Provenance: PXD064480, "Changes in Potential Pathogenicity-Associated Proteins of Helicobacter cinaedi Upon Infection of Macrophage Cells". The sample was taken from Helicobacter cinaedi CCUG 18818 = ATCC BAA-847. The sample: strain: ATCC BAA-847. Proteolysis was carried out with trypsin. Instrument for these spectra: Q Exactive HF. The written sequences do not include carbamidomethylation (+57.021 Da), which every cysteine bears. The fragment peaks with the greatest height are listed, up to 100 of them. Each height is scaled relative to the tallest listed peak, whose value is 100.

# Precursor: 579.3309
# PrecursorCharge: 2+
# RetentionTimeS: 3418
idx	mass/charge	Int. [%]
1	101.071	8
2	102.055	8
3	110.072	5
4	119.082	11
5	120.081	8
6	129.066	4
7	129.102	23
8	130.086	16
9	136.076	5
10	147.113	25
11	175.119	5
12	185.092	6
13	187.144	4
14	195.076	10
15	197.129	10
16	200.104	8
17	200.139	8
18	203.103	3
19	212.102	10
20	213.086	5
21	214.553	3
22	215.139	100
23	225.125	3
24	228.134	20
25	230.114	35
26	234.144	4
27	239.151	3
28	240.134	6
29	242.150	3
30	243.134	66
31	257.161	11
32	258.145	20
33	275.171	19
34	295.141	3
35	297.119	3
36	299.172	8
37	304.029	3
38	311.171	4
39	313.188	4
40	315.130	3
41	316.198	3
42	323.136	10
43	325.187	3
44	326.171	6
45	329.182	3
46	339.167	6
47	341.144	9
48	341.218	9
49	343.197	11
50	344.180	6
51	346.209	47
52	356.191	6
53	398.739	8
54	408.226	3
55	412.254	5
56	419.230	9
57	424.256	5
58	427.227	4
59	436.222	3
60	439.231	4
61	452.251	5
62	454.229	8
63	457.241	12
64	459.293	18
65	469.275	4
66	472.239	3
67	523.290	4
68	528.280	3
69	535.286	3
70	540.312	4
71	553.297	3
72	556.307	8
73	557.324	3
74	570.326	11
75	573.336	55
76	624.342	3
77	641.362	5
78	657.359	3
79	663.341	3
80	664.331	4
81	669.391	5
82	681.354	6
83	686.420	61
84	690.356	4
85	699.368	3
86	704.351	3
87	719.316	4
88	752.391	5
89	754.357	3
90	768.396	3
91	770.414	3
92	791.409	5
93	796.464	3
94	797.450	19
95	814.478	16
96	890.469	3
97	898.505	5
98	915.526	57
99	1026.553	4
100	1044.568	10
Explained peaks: 101.071 -> imm Q; 102.055 -> imm E; 129.102 -> y1-H2O; 130.086 -> y1-NH3; 147.113 -> y1; 200.104 -> int AQ; 200.139 -> int IN-CO; 212.102 -> int TQ-H2O; 215.139 -> a2; 225.125 -> b2-H2O; 228.134 -> int IN; 230.114 -> int TQ; 242.150 -> int QI; 243.134 -> b2; 257.161 -> y2-H2O; 258.145 -> y2-NH3; 275.171 -> y2; 299.172 -> int NIA; 313.188 -> int IAQ; 325.187 -> int TQI-H2O; 326.171 -> b3-H2O; 329.182 -> y3-NH3; 341.218 -> int INI; 343.197 -> int TQI; 344.180 -> b3; 346.209 -> y3; 356.191 -> int QIN; 412.254 -> int INIA; 427.227 -> int NIAQ; 454.229 -> b4-H2O; 457.241 -> int TQIN; 459.293 -> y4; 469.275 -> int QINI; 472.239 -> b4; 556.307 -> y5-NH3; 570.326 -> parent-H2O(2+); 573.336 -> y5; 669.391 -> y6-NH3; 681.354 -> b6-H2O; 686.420 -> y6; 699.368 -> b6; 797.450 -> y7-NH3; 814.478 -> y7; 898.505 -> y8-NH3; 915.526 -> y8; 1026.553 -> y9-H2O; 1044.568 -> y9
Proposed sequence: LETQINIAQK, confident, 99%
PTMs: none; Precursor error: +1.8 ppm; Intensity explained: 77%; Cleavages seen: 9 of 9; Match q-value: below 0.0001; Observed mass: 1156.647 Da; Order not shown by the fragments: none